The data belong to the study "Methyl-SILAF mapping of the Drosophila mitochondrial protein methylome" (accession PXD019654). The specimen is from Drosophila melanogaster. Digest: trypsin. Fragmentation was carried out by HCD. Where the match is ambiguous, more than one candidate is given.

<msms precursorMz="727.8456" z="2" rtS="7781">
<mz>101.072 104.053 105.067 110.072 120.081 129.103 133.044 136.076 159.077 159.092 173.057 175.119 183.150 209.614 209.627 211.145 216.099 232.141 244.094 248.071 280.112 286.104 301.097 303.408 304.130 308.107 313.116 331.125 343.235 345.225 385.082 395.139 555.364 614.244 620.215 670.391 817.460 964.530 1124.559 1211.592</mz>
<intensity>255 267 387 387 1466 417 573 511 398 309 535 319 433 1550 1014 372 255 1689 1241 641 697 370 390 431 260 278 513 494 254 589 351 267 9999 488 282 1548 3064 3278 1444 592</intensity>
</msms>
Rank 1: GDASC[Carbamidomethyl]FFDPLLGR
Probability: 99%
Formula: C64H95N17O20S
Theoretical neutral mass: 1453.6660 Da
Intensity explained: 80%
Bonds covered: 10 of 12
Observed mass: 1453.677 Da
Specificity: one end was not made by the enzyme
Residues the ladder does not order: G1-D2, P9-L10
Annotated peaks:
* 555.364 = y(5)
* 964.530 = y(8)
* 817.460 = y(7)
* 232.141 = y(2)
* 670.391 = y(6)
* 120.081 = F immonium
* 1124.559 = y(9)
* 244.094 = b(3)
* 280.112 = C[Carbamidomethyl]F-CO internal
* 248.071 = SC[Carbamidomethyl] internal
* 1211.592 = y(10)
* 345.225 = y(3)
* 133.044 = C(cam) immonium
* 173.057 = b(2)
* 313.116 = b(4)-H2O
* 331.125 = b(4)
* 183.150 = PL-CO internal
* 159.077 = AS internal
* 211.145 = PL internal
* 175.119 = y(1)
* 620.215 = b(6)-H2O
* 308.107 = C[Carbamidomethyl]F internal
* 395.139 = SC[Carbamidomethyl]F internal
* 216.099 = a(3)